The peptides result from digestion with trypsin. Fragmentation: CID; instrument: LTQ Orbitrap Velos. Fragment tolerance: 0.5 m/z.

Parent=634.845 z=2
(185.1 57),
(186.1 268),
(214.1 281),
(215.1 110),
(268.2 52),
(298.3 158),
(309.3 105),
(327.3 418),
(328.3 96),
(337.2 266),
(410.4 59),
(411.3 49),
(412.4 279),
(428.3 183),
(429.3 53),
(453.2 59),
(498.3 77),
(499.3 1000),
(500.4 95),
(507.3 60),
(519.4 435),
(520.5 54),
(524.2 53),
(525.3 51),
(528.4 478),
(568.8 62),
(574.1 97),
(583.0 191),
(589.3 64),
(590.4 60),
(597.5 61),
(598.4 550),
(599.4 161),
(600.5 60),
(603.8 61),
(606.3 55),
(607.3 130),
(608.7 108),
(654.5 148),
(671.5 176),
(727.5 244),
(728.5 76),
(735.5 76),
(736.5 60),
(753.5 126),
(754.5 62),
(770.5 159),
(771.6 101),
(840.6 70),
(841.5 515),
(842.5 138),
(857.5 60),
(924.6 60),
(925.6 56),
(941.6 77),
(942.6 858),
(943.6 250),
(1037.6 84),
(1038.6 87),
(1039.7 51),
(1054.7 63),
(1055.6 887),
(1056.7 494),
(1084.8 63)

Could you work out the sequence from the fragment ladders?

Precursor (2+) at m/z 634.845: neutral mass 1267.675 Da.

The y series goes from the C-terminus, and its starting value is water plus a proton (19.018):
y ion 185.1: +166.1 = a gap that this step does not resolve
y ion 298.3: +113.2 = L/I
y ion 412.4: +114.1 = N
y ion 499.3: +86.9 = S
y ion 598.4: +99.1 = V
y ion 727.5: +129.1 = E
y ion 841.5: +114.0 = N
y ion 942.6: +101.1 = T
y ion 1055.6: +113.0 = L/I
From the last y ion to the intact peptide (MH+): 213.1 = a mass that would fit G + R, or N + V

Reading from the N-terminal end, the b series starts at a proton (1.007):
b2 214.1: +213.1 = a mass that would fit G + R, or N + V
b3 327.3: +113.2 = L/I
b4 428.3: +101.0 = T
b6 671.5: +243.2 = a mass that would fit D + K/Q, or E + N, or G + W, or R + S
b7 770.5: +99.0 = V
b8 857.5: +87.0 = S
MH+ minus water minus the last b ion: 393.2 = a gap that this step does not resolve

These steps get as far as [gap 213.1]LTNEVSNL[gap 166.1], leaving the gaps open. I and L are not distinguished.

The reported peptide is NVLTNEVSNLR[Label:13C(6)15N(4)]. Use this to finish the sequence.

NV accounts for the 213.1 gap (calc. 213.111).
R[Label:13C(6)15N(4)] accounts for the 166.1 gap (calc. 166.109).
Calculated mass 1267.676 Da; observed 1267.675 Da.

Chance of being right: 0.99
Assigned peaks:
| m/z | ion |
|---|---|
| 185.1 | y_1 |
| 298.3 | y_2 |
| 412.4 | y_3 |
| 499.3 | y_4 |
| 598.4 | y_5 |
| 727.5 | y_6 |
| 841.5 | y_7 |
| 942.6 | y_8 |
| 1055.6 | y_9 |
| 528.4 | y_9²⁺ |
| 214.1 | b_2 |
| 327.3 | b_3 |
| 428.3 | b_4 |
| 671.5 | b_6 |
| 770.5 | b_7 |
| 857.5 | b_8 |
| 924.6 | y_8-H2O |
| 1037.6 | y_9-H2O |
| 1038.6 | y_9-NH3 |
| 519.4 | y_9-H2O²⁺ |
| 309.3 | b_3-H2O |
| 410.4 | b_4-H2O |
| 753.5 | b_7-NH3 |
| 840.6 | b_8-NH3 |
| 186.1 | a_2 |
| 429.3 | b_4 13C |
| 500.4 | y_4 13C |
| 599.4 | y_5 13C |
| 728.5 | y_6 13C |
| 754.5 | b_7-NH3 13C |
| 771.6 | b_7 13C |
| 842.5 | y_7 13C |
| 943.6 | y_8 13C |
| 1039.7 | y_9-NH3 13C |
| 1056.7 | y_9 13C |